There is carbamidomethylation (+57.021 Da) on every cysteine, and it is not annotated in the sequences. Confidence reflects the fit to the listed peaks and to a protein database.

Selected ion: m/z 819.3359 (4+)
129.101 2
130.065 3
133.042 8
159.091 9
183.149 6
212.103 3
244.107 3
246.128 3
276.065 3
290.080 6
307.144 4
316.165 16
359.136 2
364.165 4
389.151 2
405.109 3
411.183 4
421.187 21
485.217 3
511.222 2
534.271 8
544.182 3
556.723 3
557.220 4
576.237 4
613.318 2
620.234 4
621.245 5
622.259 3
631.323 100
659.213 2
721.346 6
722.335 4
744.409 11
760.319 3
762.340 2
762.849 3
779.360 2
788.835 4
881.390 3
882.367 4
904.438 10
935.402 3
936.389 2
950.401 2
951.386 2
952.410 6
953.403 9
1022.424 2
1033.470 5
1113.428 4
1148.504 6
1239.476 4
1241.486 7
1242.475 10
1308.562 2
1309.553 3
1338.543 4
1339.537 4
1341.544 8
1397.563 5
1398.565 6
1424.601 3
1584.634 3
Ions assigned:
y2 +CK	307.144
y3 +G	364.165
y4 +G	421.187
y5 +L	534.271
y6 +P	631.323
y6^2	316.165
y7 +I	744.409
y8 +C	904.438
y9 +E	1033.470
y10 +D	1148.504
y13^2 +PNC	760.319
y14^2 +G	788.835
b3 +CIH	411.183
b6 +PNV	721.346
b8 +CA	952.410
b9^2 +C	556.723
b10 +E	1241.486
b10^2	621.245
b12 +VG	1397.563
y1-18	129.101
a1	133.042
a2	246.128
internal-PN	212.103
internal-GW	244.107
internal-CD	276.065
internal-CE	290.080
internal-GWD	359.136
internal-CEV	389.151
internal-CDE	405.109
internal-PLGGC	485.217
immonium W	159.091
b9^2 13C	557.220
b12 13C	1398.565
Proposed sequence: CIHPNVCACEVGWDGPNCDECIPLGGCK (confidence 99%)
Molecular formula: C133H204N40O45S6
Precursor error: -2.6 ppm
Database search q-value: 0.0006

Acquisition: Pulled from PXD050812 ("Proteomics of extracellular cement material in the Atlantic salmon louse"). In terms of species, the sample is from Lepeophtheirus salmonis. The study characterises major vault protein paralogues in the salmon louse and their expression across tissues. A single gel band at about 100 kDa from cement of adult female lice was analysed by proteomics to identify the protein. Recorded for this sample: material: cement (egg string material); time: adult female; extract: SDS-PAGE gel band at 100 kDa. Cleavage enzyme: trypsin. The instrument in this experiment was Orbitrap Eclipse; ions were fragmented by HCD.